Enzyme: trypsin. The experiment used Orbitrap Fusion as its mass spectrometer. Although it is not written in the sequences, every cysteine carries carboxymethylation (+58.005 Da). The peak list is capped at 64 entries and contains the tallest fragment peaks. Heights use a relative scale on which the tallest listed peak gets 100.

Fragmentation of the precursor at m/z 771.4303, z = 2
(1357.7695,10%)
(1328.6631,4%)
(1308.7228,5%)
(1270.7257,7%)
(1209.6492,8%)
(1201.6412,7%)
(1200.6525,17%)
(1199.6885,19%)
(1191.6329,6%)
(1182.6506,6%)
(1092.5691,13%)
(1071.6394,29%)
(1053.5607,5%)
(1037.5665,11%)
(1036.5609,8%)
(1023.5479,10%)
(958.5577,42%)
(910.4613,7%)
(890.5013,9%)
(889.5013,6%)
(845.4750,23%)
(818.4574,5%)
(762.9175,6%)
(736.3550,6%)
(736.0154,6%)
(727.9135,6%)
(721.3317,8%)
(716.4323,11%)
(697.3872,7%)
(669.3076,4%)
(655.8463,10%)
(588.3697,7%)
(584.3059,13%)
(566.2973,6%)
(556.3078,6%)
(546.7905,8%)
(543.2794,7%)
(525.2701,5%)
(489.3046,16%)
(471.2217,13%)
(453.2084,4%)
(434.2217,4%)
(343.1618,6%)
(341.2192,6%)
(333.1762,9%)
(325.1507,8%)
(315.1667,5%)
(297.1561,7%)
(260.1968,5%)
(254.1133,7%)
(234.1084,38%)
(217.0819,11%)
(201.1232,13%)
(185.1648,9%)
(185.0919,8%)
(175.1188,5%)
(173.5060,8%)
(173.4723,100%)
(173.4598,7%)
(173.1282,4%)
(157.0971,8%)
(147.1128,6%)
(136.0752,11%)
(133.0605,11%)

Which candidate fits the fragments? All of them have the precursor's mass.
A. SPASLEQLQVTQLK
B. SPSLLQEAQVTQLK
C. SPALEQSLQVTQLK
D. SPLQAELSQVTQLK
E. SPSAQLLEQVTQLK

SPSAQLLEQVTQLK (E). Counting the matched b and y ions gives 11 for A, 10 for B, 9 for C, 9 for D and 18 for E.

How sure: 0.99
Identified fragments: 147.1128: y1 | 157.0971: a2 | 185.0919: b2 | 254.1133: b3-H2O | 260.1968: y2 | 315.1667: a4 | 325.1507: b4-H2O | 343.1618: b4 | 453.2084: b5-H2O | 471.2217: b5 | 489.3046: y4 | 556.3078: a6 | 566.2973: b6-H2O | 584.3059: b6 | 588.3697: y5 | 697.3872: b7 | 716.4323: y6 | 727.9135: y13^2 | 762.9175: prec-NH3^2 | 845.4750: y7 | 958.5577: y8 | 1053.5607: b10 | 1071.6394: y9 | 1199.6885: y10 | 1270.7257: y11 | 1357.7695: y12
Likely also present: VIQYFATIAVTGEK, charge 2, m/z 770.43; its peaks: 333.1762: y3 | 341.2192: b3 | 434.2217: y4 | 818.4574: y8 | 889.5013: y9 | 1036.5609: y10